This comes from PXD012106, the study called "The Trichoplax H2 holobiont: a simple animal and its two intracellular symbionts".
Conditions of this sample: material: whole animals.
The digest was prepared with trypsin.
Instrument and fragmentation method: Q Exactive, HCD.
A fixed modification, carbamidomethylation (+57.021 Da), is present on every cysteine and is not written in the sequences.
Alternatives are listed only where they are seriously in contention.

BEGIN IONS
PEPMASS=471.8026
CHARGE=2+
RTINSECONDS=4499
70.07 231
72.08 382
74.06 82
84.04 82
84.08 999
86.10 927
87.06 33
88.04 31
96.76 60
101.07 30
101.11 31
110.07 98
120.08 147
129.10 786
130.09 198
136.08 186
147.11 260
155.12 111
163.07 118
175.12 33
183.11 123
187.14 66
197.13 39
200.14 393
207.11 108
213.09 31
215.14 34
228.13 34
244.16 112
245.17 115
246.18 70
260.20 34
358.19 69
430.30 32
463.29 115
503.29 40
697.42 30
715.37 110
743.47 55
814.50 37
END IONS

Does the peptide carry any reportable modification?
Nope.

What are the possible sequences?
KAALELAVK 0.99

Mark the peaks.
y1 147.11
y2 246.18
y4 430.30
y7 743.47
y8 814.50
b2 200.14
b7 697.42
y1-H2O 129.10
y1-NH3 130.09
b2-NH3 183.11
a1 101.11
precursor-NH3 2+ 463.29
imm(V) 72.08
imm(E-H2O) 84.04
imm(K-NH3) 84.08
imm(L/I) 86.10

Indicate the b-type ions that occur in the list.
b2 and b7.

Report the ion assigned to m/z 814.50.
It is y8 at m/z 814.50: the last 8 residues (AALELAVK), charge 1+.

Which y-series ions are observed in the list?
y1, y2, y4, y7 and y8.

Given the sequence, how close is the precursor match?
Calculation gives m/z 471.8028, hence an error of -0.3 ppm.